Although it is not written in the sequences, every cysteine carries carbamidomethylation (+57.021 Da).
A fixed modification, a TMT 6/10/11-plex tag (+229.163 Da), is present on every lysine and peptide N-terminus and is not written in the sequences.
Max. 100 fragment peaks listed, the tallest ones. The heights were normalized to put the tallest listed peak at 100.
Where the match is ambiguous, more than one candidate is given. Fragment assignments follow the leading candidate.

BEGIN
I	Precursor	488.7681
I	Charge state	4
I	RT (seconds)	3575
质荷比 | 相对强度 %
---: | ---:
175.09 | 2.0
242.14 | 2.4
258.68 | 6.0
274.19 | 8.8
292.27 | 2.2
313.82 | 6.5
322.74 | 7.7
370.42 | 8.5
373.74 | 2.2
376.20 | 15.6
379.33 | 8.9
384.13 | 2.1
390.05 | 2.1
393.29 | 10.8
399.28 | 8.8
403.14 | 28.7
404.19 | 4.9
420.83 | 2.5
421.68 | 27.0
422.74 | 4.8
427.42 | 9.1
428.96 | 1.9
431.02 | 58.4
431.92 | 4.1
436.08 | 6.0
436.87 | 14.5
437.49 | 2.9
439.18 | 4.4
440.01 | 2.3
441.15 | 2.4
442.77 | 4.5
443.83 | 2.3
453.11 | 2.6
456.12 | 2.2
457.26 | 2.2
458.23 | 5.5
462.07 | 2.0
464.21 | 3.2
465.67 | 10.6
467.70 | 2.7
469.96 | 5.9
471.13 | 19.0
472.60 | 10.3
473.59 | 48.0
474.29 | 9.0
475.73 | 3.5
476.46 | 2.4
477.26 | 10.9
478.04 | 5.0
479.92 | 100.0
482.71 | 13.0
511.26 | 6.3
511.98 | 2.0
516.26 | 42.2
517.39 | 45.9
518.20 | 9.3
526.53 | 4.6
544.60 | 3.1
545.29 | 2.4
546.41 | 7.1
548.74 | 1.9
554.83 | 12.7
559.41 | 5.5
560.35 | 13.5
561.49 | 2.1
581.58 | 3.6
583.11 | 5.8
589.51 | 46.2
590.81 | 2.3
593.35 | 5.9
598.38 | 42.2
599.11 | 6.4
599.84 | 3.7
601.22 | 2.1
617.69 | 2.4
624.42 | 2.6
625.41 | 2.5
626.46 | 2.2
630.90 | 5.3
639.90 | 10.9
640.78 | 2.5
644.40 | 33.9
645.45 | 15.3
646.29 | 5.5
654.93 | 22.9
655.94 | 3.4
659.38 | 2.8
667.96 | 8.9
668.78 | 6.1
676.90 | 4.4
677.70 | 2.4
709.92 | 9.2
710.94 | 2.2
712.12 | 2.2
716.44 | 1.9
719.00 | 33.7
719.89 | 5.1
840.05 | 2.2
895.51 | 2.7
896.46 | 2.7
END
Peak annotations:
m/z 175.09: y(1)
m/z 274.19: y(2)
m/z 403.14: y(3)
m/z 516.26: y(4)
m/z 644.40: y(5)
m/z 379.33: y(6)++
m/z 554.83: b(8)++
m/z 598.38: b(9)++
m/z 399.28: b(9)+++
m/z 654.93: b(10)++
m/z 719.00: b(11)++
m/z 479.92: b(11)+++
m/z 560.35: b(13)+++
m/z 589.51: b(9)-H2O++
m/z 709.92: b(11)-H2O++
m/z 517.39: b(12)+++ or b(7)-H2O++
m/z 404.19: y(3) M+1
m/z 645.45: y(5) M+1
Proposed sequence: RHDEGNLGSLQLEVR (prob. 0.99)
Modifications: only the fixed ones
Molecular formula: C79[13C]4H139N26[15N]O27
Calculated mass: 1951.0438 Da
Precursor mass error: -0.3 ppm
Matched intensity: 48%
Bond coverage: 7 of 14
Measured neutral mass: 1951.043 Da
Order taken from the database: R1-G8

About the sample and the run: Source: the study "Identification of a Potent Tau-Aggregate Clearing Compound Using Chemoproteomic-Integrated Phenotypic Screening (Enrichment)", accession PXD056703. The sample analysed here came from Homo sapiens. Sample details: strain: SH-SY5Y; material: cell lysate; extract: streptavidin enrichment of probe-labelled proteins. Digestion of the proteins employed trypsin. Tandem mass spectra were obtained on Orbitrap Fusion Lumos by means of CID fragmentation. Expect fragment mass errors of up to 0.5 m/z.